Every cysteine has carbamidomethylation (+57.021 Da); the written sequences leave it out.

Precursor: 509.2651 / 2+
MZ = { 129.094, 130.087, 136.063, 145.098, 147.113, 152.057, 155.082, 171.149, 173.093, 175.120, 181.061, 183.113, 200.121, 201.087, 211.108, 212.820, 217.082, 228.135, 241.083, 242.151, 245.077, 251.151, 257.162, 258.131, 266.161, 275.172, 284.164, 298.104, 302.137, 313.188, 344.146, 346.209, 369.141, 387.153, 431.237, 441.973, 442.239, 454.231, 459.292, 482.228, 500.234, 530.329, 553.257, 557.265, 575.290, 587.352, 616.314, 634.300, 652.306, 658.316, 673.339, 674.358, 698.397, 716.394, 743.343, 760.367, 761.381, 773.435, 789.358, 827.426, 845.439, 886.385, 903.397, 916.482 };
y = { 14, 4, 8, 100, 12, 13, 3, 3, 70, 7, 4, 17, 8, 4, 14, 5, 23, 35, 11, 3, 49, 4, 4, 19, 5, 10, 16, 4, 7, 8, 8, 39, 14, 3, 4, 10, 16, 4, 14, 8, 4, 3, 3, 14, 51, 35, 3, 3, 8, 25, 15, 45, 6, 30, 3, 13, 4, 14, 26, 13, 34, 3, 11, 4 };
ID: TAEEGAIAQK
Estimated confidence: secure, 99%
Share of listed intensity explained: 41% | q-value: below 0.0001 | Source protein: Multifunctional fusion protein (secF, Q57CH6) | Residues: 836-845 | Organism: Brucella abortus | Precursor neutral mass: 1016.516 Da
Fragment annotation:
130.09 → y1-NH3
145.10 → a2
147.11 → y1
155.08 → b2-H2O
173.09 → b2
242.15 → int GAI
257.16 → y2-H2O
275.17 → y2
302.14 → b3
313.19 → int IAQ
346.21 → y3
387.15 → int AEEG
459.29 → y4
530.33 → y5
587.35 → y6
716.39 → y7
827.43 → y8-H2O
845.44 → y8
916.48 → y9

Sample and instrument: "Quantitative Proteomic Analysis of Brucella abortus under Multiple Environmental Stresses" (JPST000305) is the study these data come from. Material from Brucella abortus was analysed. Experimental condition: strain: 104-M; material: cells. Cleavage enzyme: trypsin. Data were collected on Q Exactive.